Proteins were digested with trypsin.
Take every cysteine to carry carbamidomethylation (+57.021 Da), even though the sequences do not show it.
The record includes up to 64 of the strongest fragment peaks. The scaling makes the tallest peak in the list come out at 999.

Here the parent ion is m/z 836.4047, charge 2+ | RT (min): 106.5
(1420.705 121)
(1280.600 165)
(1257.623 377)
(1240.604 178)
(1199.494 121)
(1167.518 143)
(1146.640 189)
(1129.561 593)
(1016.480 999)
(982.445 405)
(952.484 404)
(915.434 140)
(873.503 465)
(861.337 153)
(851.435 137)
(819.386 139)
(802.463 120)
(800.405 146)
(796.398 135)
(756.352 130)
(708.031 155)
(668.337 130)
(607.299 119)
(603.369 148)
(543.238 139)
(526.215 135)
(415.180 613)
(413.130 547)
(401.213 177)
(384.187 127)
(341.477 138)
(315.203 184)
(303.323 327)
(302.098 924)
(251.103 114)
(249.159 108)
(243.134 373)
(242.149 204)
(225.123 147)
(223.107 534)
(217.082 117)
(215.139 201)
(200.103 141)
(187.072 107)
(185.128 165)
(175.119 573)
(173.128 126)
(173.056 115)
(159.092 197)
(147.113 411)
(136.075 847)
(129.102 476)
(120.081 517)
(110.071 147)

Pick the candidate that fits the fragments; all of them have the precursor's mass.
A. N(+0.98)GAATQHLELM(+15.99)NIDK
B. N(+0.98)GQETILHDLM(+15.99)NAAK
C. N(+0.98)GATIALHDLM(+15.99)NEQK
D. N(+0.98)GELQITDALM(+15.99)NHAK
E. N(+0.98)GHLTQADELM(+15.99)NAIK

Candidate D, N(+0.98)GELQITDALM(+15.99)NHAK. For the b and y ions, the match counts are 2 for A, 3 for B, 2 for C, 10 for D and 2 for E.

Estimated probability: 95%
Annotation:
1016.480,y9
302.098,b3
415.180,b4
1129.561,y10
129.102,y1-18
147.113,y1
952.484,y9-64
1257.623,y11
1240.604,y11-17
110.071,imm(H)
800.405,y7
915.434,y8
543.238,b5
851.435,y8-64
526.215,b5-17
173.056,b2